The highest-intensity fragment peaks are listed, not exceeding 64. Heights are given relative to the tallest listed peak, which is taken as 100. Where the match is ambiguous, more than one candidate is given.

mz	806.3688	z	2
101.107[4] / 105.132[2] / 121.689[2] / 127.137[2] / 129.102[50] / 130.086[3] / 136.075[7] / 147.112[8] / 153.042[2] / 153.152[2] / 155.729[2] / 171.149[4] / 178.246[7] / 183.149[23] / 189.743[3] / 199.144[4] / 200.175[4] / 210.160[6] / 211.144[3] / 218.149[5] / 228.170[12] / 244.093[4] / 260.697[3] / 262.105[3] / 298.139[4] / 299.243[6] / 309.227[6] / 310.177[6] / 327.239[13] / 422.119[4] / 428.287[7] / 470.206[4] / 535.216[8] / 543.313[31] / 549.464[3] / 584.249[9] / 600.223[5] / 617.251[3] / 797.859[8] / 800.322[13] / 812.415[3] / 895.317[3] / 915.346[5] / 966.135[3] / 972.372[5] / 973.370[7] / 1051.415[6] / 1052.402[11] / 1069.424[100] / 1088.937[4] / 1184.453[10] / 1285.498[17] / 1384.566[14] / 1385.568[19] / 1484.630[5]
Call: KVVTDPGDSENC(cam)YK
Confidence: 99%
Mods: carbamidomethylation on C12
Formula: C67H106N18O26S
Theoretical neutral mass: 1610.7246 Da
Precursor mass error: -1.0 ppm
Bonds covered: 11 of 13
Protein: DNA-directed RNA polymerase subunit beta' (rpoC, A0A2G9IHY2)
Position in protein: 1311-1324
Species: Prevotella intermedia
Precursor neutral mass: 1610.723 Da
Order not shown by the fragments: K1-V2, S9-E10
Assignments: 101.107 is a(1), 129.102 is y(1)-H2O, 130.086 is y(1)-NH3, 136.075 is imm. Y, 147.112 is y(1), 171.149 is internal VV-CO, 199.144 is internal VV, 200.175 is a(2), 210.160 is b(2)-H2O, 211.144 is b(2)-NH3, 228.170 is b(2), 244.093 is internal EN, 299.243 is a(3), 309.227 is b(3)-H2O, 310.177 is y(2), 327.239 is b(3), 428.287 is b(4), 470.206 is y(3), 535.216 is y(9)^2, 543.313 is b(5), 584.249 is y(4), 600.223 is internal PGDSEN, 797.859 is precursor-NH3^2, 800.322 is y(6), 812.415 is b(8), 915.346 is y(7), 972.372 is y(8), 1051.415 is y(9)-H2O, 1052.402 is y(9)-NH3, 1069.424 is y(9), 1184.453 is y(10), 1285.498 is y(11), 1384.566 is y(12), 1385.568 is y(12) 13C

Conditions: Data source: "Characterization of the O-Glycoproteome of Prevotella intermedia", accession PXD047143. Species sampled: Prevotella intermedia ATCC 25611 = DSM 20706. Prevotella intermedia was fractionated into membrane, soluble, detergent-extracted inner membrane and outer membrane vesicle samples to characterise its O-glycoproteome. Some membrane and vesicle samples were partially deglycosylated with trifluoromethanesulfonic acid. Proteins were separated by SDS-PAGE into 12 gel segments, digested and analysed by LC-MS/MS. Conditions of this sample: strain: ATCC 25611. Enzyme used for proteolysis: trypsin. MS instrument: Orbitrap Fusion Lumos.